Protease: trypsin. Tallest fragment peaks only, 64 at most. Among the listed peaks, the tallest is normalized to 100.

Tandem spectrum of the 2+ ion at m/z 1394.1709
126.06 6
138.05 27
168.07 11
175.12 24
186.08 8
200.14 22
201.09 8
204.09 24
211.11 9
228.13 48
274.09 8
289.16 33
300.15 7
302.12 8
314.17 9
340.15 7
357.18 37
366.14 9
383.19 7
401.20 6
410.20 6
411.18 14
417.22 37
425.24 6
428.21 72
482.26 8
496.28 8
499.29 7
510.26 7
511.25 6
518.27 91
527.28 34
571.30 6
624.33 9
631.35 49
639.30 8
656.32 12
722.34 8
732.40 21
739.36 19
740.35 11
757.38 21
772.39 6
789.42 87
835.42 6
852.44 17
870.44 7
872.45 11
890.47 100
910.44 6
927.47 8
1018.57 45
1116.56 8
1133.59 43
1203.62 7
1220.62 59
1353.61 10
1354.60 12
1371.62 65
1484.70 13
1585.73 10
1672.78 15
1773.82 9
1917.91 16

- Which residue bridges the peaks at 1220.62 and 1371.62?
  The interval measures 151.00 and matches cysteine (C) with trioxidation, residue mass 150.99.

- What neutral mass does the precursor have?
  Taking the proton mass 1.00728 off the m/z and then multiplying by 2 gives 2786.327 Da.

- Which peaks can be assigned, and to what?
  {"175.12": "y1 +R", "289.16": "y2 +N", "417.22": "y3 +Q", "518.27": "y4 +T", "631.35": "y5 +L", "732.40": "y6 +T", "789.42": "y7 +G", "890.47": "y8 +T", "1018.57": "y9 +K", "1133.59": "y10 +D", "1220.62": "y11 +S", "1371.62": "y12 +C[Trioxidation]", "1484.70": "y13 +I", "1672.78": "y15 +ST", "1773.82": "y16 +T", "228.13": "b2 +NL", "357.18": "b3 +E", "428.21": "b4 +A", "527.28": "b5 +V", "656.32": "b6 +E", "757.38": "b7 +T", "927.47": "b9 +LG", "772.39": "y7-17", "872.45": "y8-18", "1116.56": "y10-17", "1353.61": "y12-18", "1354.60": "y12-17", "211.11": "b2-17", "340.15": "b3-17", "410.20": "b4-18", "510.26": "b5-17", "639.30": "b6-17", "739.36": "b7-18", "740.35": "b7-17", "852.44": "b8-18", "910.44": "b9-17", "200.14": "a2", "499.29": "a5", "201.09": "int EA", "300.15": "int EAV", "314.17": "int LEA", "401.20": "int AVET"}

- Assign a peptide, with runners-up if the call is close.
  - NLEAVETLGSTSTIC[Trioxidation]SDKTGTLTQNR	0.90